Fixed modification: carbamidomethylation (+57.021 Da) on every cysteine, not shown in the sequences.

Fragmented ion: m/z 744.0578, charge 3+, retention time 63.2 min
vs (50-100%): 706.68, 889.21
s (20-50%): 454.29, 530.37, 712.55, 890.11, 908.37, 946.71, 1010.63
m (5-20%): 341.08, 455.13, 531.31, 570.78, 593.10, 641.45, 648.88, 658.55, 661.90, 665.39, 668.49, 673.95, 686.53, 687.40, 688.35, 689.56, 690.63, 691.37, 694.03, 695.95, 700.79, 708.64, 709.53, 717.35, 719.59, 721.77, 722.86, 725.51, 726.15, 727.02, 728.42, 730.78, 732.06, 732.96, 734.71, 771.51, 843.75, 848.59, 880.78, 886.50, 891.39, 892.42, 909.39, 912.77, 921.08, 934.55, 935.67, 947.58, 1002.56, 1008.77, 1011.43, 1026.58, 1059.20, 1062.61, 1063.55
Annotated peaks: 530.37 -> y5; 658.55 -> y6; 771.51 -> y7; 934.55 -> y8; 1062.61 -> y9; 661.90 -> y11^2; 889.21 -> y15^2; 946.71 -> y16^2; 1010.63 -> y17^2; 1059.20 -> y18^2; 706.68 -> y18^3; 454.29 -> b4; 908.37 -> b8; 648.88 -> b11^2; 891.39 -> b8-NH3; 531.31 -> y5 13C; 909.39 -> b8 13C; 1063.55 -> y9 13C
Proposed sequence: LPQDPWGNPYQYLQPGTKK
Chance of being right: 99%
Mods: none | Formula: C104H152N26O29 | Mass error: +13.3 ppm | Share of listed intensity explained: 48% | Stretches of unproven order: P5-N8, P9-Y10, P15-K19

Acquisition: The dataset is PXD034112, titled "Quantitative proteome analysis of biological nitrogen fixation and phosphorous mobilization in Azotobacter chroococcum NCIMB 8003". The digesting enzyme was trypsin. Fragmentation was carried out by CID, with Orbitrap Fusion as the instrument. Fragment tolerance: 0.5 m/z.